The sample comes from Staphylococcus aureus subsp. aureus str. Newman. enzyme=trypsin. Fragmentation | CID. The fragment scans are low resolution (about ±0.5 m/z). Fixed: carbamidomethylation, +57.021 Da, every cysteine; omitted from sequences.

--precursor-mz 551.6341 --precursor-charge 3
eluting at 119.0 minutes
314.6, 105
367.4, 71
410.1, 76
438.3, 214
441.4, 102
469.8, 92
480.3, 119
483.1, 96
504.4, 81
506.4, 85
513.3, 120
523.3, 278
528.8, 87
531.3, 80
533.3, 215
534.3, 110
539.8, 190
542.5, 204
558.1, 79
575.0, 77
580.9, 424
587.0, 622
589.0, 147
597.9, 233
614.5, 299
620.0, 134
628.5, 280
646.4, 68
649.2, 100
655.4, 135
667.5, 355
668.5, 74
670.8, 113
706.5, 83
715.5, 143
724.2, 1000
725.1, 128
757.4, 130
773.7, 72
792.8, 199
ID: ETIDPVIGLSPFQAR[+10.0083]
Assignment confidence: 70%
Not ruled out: something else (confidence 30%)
Peak labels:
531.3  y4+
628.5  y5+
715.5  y6+
597.9  y11++
469.8  b9++
367.4  y3-NH3+
646.4  y12-H2O++
441.4  b4-H2O+
513.3  b10++ or y4-H2O+
655.4  b6+ or y12++